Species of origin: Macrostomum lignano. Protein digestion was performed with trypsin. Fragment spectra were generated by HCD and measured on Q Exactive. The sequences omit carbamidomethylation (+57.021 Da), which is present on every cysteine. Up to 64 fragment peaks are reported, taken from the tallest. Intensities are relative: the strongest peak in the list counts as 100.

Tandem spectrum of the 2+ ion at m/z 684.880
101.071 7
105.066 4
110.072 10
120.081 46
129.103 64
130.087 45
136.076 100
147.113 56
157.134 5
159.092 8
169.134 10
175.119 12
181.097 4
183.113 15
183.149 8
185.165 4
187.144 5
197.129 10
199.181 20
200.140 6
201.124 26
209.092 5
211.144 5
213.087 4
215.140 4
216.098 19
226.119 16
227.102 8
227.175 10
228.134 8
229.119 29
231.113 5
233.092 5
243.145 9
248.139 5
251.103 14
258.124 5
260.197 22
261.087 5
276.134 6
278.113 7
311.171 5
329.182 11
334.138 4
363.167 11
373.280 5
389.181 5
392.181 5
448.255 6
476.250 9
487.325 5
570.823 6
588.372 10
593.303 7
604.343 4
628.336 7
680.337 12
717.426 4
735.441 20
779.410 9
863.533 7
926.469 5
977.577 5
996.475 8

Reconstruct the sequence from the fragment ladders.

The precursor, m/z 684.880 with charge state 2+, has neutral mass 1367.745 Da.

The y series goes from the C-terminus, and its starting value is water plus a proton (19.018):
y1 147.113: +128.095 = K
y2 260.197: +113.084 = L/I
y3 373.280: +113.083 = L/I
y4 487.325: +114.045 = N
y5 588.372: +101.047 = T
y6 735.441: +147.069 = F
y7 863.533: +128.092 = K
y8 977.577: +114.044 = N
Whole peptide (MH+) minus the last y ion: 391.18 = a gap that this step does not resolve

Take a proton (1.007) as the start and read the b series from the N-terminus:
b2 229.119: +228.112 = a gap that fits D + L/I, or E + V, or M + P (order open)
b3 392.181: +163.062 = Y
b ion 996.475: +604.294 = a gap that this step does not resolve
Taking water and the last b ion from MH+ leaves 354.27 = a gap that this step does not resolve

These singly charged ions give only part of the sequence: [228.112]YNKFTNLLK. Leu and Ile weigh the same, so both are written L.

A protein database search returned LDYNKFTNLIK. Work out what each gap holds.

228.112 Da is LD, whose residues add up to 228.111.
The whole peptide comes to 1367.745 Da, against 1367.745 measured.

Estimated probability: 99%
Interpreted peaks: 147.11 [y1]; 260.20 [y2]; 373.28 [y3]; 487.33 [y4]; 588.37 [y5]; 735.44 [y6]; 863.53 [y7]; 977.58 [y8]; 570.82 [y9^2]; 628.34 [y10^2]; 229.12 [b2]; 392.18 [b3]; 996.48 [b8]; 129.10 [y1-H2O]; 130.09 [y1-NH3]; 717.43 [y6-H2O]; 201.12 [a2]; 199.18 [internal LI-CO]; 200.14 [internal NL-CO]; 216.10 [internal TN]; 227.18 [internal LI]; 228.13 [internal NL]; 243.15 [internal NK]; 278.11 [internal YN]; 311.17 [internal TNL-H2O]; 329.18 [internal TNL]; 363.17 [internal FTN]; 476.25 [internal FTNL]; 120.08 [imm F]; 136.08 [imm Y]